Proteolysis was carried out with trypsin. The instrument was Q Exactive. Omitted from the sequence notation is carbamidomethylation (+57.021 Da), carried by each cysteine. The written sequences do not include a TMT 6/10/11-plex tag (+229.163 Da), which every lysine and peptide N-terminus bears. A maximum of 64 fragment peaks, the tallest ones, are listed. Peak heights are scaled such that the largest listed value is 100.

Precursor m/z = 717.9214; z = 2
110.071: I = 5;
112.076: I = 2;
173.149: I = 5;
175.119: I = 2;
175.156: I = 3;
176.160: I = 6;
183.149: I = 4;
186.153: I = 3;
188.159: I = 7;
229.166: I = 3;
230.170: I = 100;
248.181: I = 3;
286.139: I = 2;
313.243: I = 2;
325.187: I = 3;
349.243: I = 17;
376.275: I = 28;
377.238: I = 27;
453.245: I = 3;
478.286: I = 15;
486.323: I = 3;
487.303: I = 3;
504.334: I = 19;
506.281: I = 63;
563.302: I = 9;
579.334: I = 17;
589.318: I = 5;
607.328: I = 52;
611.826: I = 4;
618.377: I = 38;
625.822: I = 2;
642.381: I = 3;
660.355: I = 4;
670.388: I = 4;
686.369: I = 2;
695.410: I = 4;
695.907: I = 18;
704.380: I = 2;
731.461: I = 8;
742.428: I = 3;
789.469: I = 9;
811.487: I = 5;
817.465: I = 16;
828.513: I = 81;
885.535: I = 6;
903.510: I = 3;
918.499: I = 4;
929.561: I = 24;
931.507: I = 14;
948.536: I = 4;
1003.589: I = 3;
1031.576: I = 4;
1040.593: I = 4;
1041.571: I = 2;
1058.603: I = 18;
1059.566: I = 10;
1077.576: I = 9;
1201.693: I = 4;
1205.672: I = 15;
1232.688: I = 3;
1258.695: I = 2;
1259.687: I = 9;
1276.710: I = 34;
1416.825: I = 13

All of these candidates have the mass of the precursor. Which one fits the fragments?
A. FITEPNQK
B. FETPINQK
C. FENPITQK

B

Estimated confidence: 99%
Assigned peaks:
230.170: tag ion
325.187: internal-PIN
349.243: a1
376.275: y1
377.238: b1
453.245: internal-PINQ
478.286: a2
486.323: y2-H2O
487.303: y2-NH3
504.334: y2
506.281: b2
579.334: a3
589.318: b3-H2O
607.328: b3
618.377: y3
686.369: b4-H2O
704.380: b4
731.461: y4
789.469: a5
811.487: y5-NH3
817.465: b5
828.513: y5
903.510: a6
929.561: y6
931.507: b6
1031.576: a7
1040.593: y7-H2O
1058.603: y7
1059.566: b7